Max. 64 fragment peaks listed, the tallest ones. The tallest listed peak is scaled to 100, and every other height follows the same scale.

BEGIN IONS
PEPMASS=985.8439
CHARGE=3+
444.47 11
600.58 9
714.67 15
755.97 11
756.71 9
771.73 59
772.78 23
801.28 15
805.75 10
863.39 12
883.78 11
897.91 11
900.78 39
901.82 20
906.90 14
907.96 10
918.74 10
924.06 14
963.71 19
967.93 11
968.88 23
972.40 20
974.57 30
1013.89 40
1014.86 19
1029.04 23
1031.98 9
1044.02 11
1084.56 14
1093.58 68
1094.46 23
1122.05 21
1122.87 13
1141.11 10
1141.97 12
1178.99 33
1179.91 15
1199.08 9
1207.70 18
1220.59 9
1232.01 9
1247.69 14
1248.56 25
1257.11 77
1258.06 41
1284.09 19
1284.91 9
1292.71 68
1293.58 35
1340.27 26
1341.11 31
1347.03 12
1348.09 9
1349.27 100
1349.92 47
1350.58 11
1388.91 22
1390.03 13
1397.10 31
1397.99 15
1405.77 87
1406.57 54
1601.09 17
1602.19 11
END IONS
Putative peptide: QILSHAFDVEEQIVDSMLEGNGVAIIK
Confidence in the match: high, 90%
Alternative assignments: none in contention
Modified residues: none
Elemental formula: C130H211N33O43S
Precursor mass error: +1.3 ppm
Explained intensity: 24%
Bond coverage: 10 of 26
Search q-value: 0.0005
Source protein: Cupin type-1 domain-containing protein (SELMODRAFT_159799, D8SZZ4)
Location: 186-212
Order not shown by the fragments: Q1-I13, G22-V23, A24-K27
Peak annotations: 444.47 is y4 | 600.58 is y6 | 714.67 is y7 | 755.97 is b13^2+ | 771.73 is y8 | 772.78 is y8 iso1 | 805.75 is b14^2+ | 863.39 is b15^2+ | 883.78 is y9-NH3 | 900.78 is y9 | 901.82 is y9 iso1 | 906.90 is b16^2+ | 972.40 is b17^2+ | 1013.89 is y10 | 1014.86 is y10 iso1 | 1178.99 is b21^2+ | 1232.01 is y12 | 1347.03 is y13 | 1348.09 is y13 iso1

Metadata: The sample originates from Selaginella moellendorffii. Sample conditions: run type: fraction series; material: green tissue; extract: native protein extract, size exclusion chromatography; fraction: SEC fraction 23. Digestion of the proteins employed trypsin. Spectra from Orbitrap Fusion Lumos. Low-resolution MS/MS; allow 0.5 m/z on fragment masses.